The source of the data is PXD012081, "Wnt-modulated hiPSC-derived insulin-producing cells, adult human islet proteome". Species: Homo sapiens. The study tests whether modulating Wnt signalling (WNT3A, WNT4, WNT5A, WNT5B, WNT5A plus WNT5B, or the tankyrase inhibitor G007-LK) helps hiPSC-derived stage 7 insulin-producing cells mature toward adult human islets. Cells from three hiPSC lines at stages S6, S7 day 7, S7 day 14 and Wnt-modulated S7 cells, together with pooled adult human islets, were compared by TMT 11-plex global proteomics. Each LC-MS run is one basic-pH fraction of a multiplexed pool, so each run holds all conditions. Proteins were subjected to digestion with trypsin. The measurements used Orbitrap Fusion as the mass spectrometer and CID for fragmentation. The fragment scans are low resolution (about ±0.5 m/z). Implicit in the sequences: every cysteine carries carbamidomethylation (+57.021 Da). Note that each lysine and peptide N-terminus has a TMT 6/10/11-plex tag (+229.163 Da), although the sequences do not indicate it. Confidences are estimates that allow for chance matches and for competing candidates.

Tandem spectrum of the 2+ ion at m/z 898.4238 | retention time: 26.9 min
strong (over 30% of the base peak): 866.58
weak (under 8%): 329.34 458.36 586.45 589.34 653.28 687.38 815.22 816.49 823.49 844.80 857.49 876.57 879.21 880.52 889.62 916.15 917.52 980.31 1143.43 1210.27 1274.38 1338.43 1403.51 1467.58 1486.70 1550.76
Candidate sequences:
#1 VEQTETPEMM(ox)EAR | likely, 75%
#2 VEQTETPEM(ox)MEAR | unlikely, 25%
Source protein: DNA mismatch repair protein Msh6 (MSH6, P52701) | Taxon: Homo sapiens | Precursor neutral mass: 1794.833 Da
Interpreted peaks (top candidate): 816.49 = b5 | 917.52 = b6 | 1143.43 = b8 | 458.36 = b2 | 687.38 = b4 | 653.28 = y5